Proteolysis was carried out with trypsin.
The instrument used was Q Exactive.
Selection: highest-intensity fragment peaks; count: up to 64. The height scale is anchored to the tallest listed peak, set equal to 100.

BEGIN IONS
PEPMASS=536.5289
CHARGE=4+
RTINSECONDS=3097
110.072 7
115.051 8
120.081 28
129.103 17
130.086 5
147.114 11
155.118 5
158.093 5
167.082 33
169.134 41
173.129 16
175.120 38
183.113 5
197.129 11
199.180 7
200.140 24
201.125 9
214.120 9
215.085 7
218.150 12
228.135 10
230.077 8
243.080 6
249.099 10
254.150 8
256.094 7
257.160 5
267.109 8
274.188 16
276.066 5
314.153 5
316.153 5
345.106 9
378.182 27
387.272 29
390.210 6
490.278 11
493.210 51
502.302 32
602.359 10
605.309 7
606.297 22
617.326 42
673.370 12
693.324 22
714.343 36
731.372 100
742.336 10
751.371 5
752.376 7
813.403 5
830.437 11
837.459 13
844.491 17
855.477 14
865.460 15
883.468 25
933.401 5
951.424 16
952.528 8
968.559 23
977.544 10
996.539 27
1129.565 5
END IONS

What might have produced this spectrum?
1. EHKLDFILPVGGGSSIDC[Carbamidomethyl]AK 99%

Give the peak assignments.
m/z 110.07: H immonium
m/z 120.08: F immonium
m/z 129.10: y1-H2O
m/z 130.09: y1-NH3
m/z 147.11: y1
m/z 200.14: y2-H2O
m/z 201.13: y2-NH3
m/z 214.12: internal-VGG
m/z 218.15: y2
m/z 249.10: b2-H2O
m/z 254.15: internal-PVG
m/z 267.11: b2
m/z 316.15: internal-SID
m/z 378.18: y3
m/z 490.28: b4-H2O
m/z 493.21: y4
m/z 605.31: b5-H2O
m/z 606.30: y5
m/z 673.37: b13-H2O^2
m/z 693.32: y6
m/z 752.38: b6-H2O
m/z 855.48: a7
m/z 865.46: b7-H2O
m/z 883.47: b7
m/z 933.40: y10-H2O
m/z 951.42: y10
m/z 968.56: a8
m/z 996.54: b8

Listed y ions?
y1, y2, y3, y4, y5, y6 and y10.

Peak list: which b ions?
b2, b7 and b8.

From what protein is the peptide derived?
Alcohol dehydrogenase iron-type/glycerol dehydrogenase GldA domain-containing protein (HMPREF9195_02382, A0AA87TDX6, Treponema medium), residues 86 to 105.